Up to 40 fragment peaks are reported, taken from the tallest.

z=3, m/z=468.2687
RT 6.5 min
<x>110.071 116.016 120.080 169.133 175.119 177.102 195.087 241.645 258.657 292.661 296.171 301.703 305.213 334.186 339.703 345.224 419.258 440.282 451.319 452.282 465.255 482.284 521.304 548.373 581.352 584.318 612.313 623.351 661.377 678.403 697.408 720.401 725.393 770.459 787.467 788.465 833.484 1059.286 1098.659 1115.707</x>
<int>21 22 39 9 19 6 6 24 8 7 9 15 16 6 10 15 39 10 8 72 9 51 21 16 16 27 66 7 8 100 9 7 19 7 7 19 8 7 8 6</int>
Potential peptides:
1. [TMTpro]-FC[Carbamidomethyl]IPVHGIR | 99%
PTMs: a TMTpro tag on the N-terminus and carbamidomethylation on C2; Elemental formula: C58[13C]7H104N16[15N]2O14S; Theoretical neutral mass: 1401.7876 Da; Precursor error: -2.3 ppm; Explained intensity: 68%; Backbone bonds with an ion: 7 of 8; Protein match: Inositol monophosphatase 1 (IMPA1, P29218); Protein positions: 183-191; Protein's organism: Homo sapiens; Measured neutral mass: 1401.784 Da; Specificity: one end was not made by the enzyme; Residues the ladder does not order: G7-I8
Peaks accounted for: y1 (175.119), y3 (345.224), y4 (482.284), y4++ (241.645), y5 (581.352), y6 (678.403), y6++ (339.703), b1 (452.282), b2 (612.313), b3 (725.393), y4-NH3 (465.255), y6-NH3 (661.377), a2 (584.318), a3 (697.408), HG internal (195.087), PVH internal (334.186), imm(H) (110.071), imm(F) (120.080), cleaved tag (305.213)

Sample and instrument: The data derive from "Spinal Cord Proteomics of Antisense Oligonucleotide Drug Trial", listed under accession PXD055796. The sample was obtained from Homo sapiens. Experimental condition: run type: fraction series; material: spinal cord tissue; extract: high-pH reversed-phase peptide fraction; fraction: 24. Cleaved with trypsin. Instrument and fragmentation method: Orbitrap Astral, HCD.